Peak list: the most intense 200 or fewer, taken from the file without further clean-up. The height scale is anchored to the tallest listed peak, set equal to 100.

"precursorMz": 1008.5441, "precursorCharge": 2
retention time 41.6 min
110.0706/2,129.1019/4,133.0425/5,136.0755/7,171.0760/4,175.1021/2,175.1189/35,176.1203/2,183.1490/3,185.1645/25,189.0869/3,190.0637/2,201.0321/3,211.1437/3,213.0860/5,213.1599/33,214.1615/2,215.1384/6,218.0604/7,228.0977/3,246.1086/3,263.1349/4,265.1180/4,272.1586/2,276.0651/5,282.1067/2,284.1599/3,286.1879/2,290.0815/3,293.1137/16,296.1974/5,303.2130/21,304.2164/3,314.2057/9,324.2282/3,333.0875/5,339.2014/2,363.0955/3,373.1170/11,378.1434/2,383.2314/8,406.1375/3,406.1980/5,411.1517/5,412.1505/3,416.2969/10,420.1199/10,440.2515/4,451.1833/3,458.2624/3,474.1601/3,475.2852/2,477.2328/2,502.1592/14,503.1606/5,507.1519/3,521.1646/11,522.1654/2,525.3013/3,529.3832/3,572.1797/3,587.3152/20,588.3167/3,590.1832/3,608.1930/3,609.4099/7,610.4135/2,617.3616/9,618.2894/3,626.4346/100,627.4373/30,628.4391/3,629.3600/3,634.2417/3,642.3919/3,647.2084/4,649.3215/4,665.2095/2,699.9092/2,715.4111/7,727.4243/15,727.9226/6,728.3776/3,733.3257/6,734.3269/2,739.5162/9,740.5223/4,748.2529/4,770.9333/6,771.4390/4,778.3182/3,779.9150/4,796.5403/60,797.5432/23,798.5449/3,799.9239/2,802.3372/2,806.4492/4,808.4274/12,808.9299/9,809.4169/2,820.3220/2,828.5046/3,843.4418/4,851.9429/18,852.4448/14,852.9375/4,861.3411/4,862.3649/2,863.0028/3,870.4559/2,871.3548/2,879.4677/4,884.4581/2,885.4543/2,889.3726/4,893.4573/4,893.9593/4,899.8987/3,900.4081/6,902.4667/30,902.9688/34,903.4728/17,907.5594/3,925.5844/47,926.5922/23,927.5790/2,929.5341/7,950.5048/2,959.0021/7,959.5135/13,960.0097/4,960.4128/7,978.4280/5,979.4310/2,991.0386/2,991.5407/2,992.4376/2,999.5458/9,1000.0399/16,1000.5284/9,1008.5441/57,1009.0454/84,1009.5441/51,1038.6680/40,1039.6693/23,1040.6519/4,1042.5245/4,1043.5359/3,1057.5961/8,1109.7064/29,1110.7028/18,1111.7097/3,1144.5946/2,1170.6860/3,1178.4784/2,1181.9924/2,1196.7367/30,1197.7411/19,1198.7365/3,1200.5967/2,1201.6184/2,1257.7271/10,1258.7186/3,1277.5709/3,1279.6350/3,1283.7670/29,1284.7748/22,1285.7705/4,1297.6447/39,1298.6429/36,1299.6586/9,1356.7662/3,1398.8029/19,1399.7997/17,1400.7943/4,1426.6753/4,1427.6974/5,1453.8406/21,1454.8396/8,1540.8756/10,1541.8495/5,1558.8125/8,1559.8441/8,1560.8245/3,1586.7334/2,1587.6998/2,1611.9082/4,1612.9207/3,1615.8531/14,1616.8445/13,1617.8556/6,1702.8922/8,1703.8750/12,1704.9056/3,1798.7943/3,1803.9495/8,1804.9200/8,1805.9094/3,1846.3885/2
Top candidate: VLTSGC[+57.0215]DSSALEGLPLIKR
Match confidence: 99%
Chemical formula: C86H150N24O29S; Theoretical neutral mass: 2015.0721 Da; Intensity explained: 69%; Backbone bonds with an ion: 18 of 18; Observed mass: 2015.074 Da; Residues whose order the peaks leave open: none
Fragment matches: immonium C(cam) = 133.04; internal-TS-H2O = 171.08; y1 = 175.12; y1 13C = 176.12; internal-LP-CO = 183.15; a2 = 185.16; internal-TS = 189.09; internal-GC[+57.0215]-CO = 190.06; internal-LP = 211.14; b2 = 213.16; b2 13C = 214.16; internal-LT = 215.14; internal-GC[+57.0215] = 218.06; internal-TSG-H2O = 228.10; internal-TSG = 246.11; internal-SAL = 272.16; internal-C[+57.0215]D = 276.07; y2-NH3 = 286.19; b3-H2O = 296.20; y2 = 303.21; y2 13C = 304.22; b3 = 314.21; internal-LPL = 324.23; internal-GC[+57.0215]D = 333.09; internal-C[+57.0215]DS = 363.10; b4-H2O = 383.23; internal-TSGC[+57.0215] = 406.14; y3 = 416.30; internal-SGC[+57.0215]D = 420.12; b5-H2O = 440.25; b5 = 458.26; y4 = 529.38; y5-NH3 = 609.41; y5-NH3 13C = 610.41; b6 = 618.29; y5 = 626.43; y5 13C = 627.44; y5 13C2 = 628.44; y12++ = 642.39; y13++ = 699.91; b7 = 733.33; b7 13C = 734.33; y6 = 739.52; y6 13C = 740.52; y14++ = 779.92; y7 = 796.54; y7 13C = 797.54; y7 13C2 = 798.54; y15-NH3++ = 799.92; b8-H2O = 802.34; y15++ = 808.43; y15++ 13C = 808.93; y16-NH3++ = 843.44; y16++ = 851.94; y16++ 13C = 852.44; b9-H2O = 889.37; y17-H2O++ = 893.46; y17-H2O++ 13C = 893.96; y17++ = 902.47; y17++ 13C = 902.97; y17++ 13C2 = 903.47; y8-H2O = 907.56; y8 = 925.58; y8 13C = 926.59; y18-NH3++ = 950.50; y18++ = 959.00; b10-H2O = 960.41; b10 = 978.43; b10 13C = 979.43; parent-H2O++ = 999.55; parent-NH3++ = 1000.04; parent++ = 1008.54; parent++ 13C = 1009.05; parent++ 13C2 = 1009.54; y9 = 1038.67; y9 13C = 1039.67; y10 = 1109.71; y10 13C = 1110.70; y10 13C2 = 1111.71; y11 = 1196.74; y11 13C = 1197.74; y11 13C2 = 1198.74; b13 = 1277.57; y12 = 1283.77; y12 13C = 1284.77; y12 13C2 = 1285.77; y13 = 1398.80; y13 13C = 1399.80; y13 13C2 = 1400.79; y14 = 1558.81; y15 = 1615.85; y15 13C = 1616.84; y15 13C2 = 1617.86; y16 = 1702.89; y17 = 1803.95

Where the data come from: Sample conditions: run type: standard. Fragmentation mode: HCD. Origin: chemical peptide synthesis.